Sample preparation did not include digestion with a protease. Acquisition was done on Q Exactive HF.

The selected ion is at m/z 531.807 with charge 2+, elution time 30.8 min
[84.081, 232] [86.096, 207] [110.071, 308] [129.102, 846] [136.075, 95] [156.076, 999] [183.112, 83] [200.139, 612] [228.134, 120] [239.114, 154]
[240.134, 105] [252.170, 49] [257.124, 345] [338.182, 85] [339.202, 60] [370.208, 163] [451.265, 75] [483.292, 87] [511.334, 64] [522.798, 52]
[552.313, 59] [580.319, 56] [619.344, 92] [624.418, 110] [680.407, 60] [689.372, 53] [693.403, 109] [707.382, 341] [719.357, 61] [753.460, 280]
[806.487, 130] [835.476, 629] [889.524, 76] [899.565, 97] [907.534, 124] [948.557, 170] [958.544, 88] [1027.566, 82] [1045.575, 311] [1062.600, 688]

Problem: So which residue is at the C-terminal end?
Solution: Histidine, i.e. H.

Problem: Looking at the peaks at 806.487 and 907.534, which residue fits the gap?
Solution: The gap equals 101.047 and corresponds to threonine (T), which has a residue mass of 101.048.

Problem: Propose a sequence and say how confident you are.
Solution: NLKSHILTH - 99%

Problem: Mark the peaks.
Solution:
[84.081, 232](Imm-K-NH3) [86.096, 207](Imm-L/I) [110.071, 308](Imm-H) [129.102, 846](none) [136.075, 95](none) [156.076, 999](y(1)) [183.112, 83](none) [200.139, 612](a(2)) [228.134, 120](b(2)) [239.114, 154](y(2)-H2O)
[240.134, 105](none) [252.170, 49](none) [257.124, 345](y(2)) [338.182, 85](SHI internal) [339.202, 60](b(3)-NH3) [370.208, 163](y(3)) [451.265, 75](SHIL internal) [483.292, 87](y(4)) [511.334, 64](none) [522.798, 52](precursor-H2O++)
[552.313, 59](none) [580.319, 56](b(5)) [619.344, 92](none) [624.418, 110](none) [680.407, 60](none) [689.372, 53](y(6)-H2O) [693.403, 109](b(6)) [707.382, 341](y(6)) [719.357, 61](none) [753.460, 280](none)
[806.487, 130](b(7)) [835.476, 629](y(7)) [889.524, 76](b(8)-H2O) [899.565, 97](none) [907.534, 124](b(8)) [948.557, 170](y(8)) [958.544, 88](none) [1027.566, 82](none) [1045.575, 311](none) [1062.600, 688](precursor)

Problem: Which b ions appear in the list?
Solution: b2, b5, b6, b7 and b8.

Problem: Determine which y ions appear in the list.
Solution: y1, y2, y3, y4, y6, y7 and y8.